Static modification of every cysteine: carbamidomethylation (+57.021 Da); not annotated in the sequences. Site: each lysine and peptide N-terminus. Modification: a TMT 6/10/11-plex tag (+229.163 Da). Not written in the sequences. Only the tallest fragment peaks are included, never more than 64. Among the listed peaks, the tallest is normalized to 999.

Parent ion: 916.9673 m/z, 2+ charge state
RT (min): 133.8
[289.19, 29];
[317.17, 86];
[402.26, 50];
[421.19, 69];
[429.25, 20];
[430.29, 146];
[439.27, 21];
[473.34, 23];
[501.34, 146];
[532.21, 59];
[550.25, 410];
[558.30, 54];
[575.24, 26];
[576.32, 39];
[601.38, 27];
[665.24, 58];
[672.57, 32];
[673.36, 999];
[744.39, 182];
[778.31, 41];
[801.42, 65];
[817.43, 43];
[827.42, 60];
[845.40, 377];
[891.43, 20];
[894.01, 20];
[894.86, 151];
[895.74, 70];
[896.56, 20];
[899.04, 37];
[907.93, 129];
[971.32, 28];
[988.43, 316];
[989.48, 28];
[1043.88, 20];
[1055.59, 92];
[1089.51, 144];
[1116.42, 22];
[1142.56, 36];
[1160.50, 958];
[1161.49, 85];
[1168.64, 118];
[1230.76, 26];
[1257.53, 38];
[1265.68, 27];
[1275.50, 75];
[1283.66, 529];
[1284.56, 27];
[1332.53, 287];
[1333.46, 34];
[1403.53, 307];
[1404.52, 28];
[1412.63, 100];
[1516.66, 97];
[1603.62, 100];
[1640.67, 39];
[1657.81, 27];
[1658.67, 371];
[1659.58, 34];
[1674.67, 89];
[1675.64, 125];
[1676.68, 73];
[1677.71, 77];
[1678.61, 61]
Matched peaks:
m/z 421.19: y3
m/z 550.25: y4
m/z 665.24: y5
m/z 778.31: y6
m/z 891.43: y7
m/z 988.43: y8
m/z 1089.51: y9
m/z 1160.50: y10
m/z 1275.50: y11
m/z 1332.53: y12
m/z 1403.53: y13
m/z 1516.66: y14
m/z 317.17: b1
m/z 430.29: b2
m/z 501.34: b3
m/z 558.30: b4
m/z 673.36: b5
m/z 744.39: b6
m/z 845.40: b7
m/z 1055.59: b9
m/z 1168.64: b10
m/z 1283.66: b11
m/z 1412.63: b12
m/z 1658.67: b14
m/z 532.21: y4-H2O
m/z 971.32: y8-NH3
m/z 1142.56: y10-H2O
m/z 1257.53: y11-H2O
m/z 827.42: b7-H2O
m/z 1265.68: b11-H2O
m/z 1640.67: b14-H2O
m/z 289.19: a1
m/z 402.26: a2
m/z 473.34: a3
m/z 817.43: a7
m/z 907.93: parent-H2O++
m/z 989.48: y8 isotope
m/z 1161.49: y10 isotope
m/z 1284.56: b11 isotope
m/z 1333.46: y12 isotope
m/z 1404.52: y13 isotope
m/z 1659.58: b14 isotope
Sequence: SIAGDATPLLDEMDR
Probability correct: 0.99
Modifications: only the fixed ones
Formula: C74[13C]4H130N19[15N]O28S
Calculated monoisotopic mass: 1831.9189 Da
Mass error: +0.6 ppm
Explained intensity: 86%
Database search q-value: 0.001
Source protein: Transcription elongation factor SPT6 (SUPT6H, Q7KZ85)
Residues: 1712-1726
Organism: Homo sapiens
Cleavage: one end was not made by the enzyme

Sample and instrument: Organism: Homo sapiens. Sample conditions: run type: fraction series; strain: Jurkat; material: cells; health: T-cell acute lymphoblastic leukemia cell line; time: 4 hours; tmt channels: vehicle (DMSO) x3, ALV1 1 µM, ALV2 1 µM; fraction: 1. The enzyme used for digestion was trypsin. Measured on Orbitrap Fusion Lumos (CID). Fragments were measured at unit resolution, so match them within 0.5 m/z.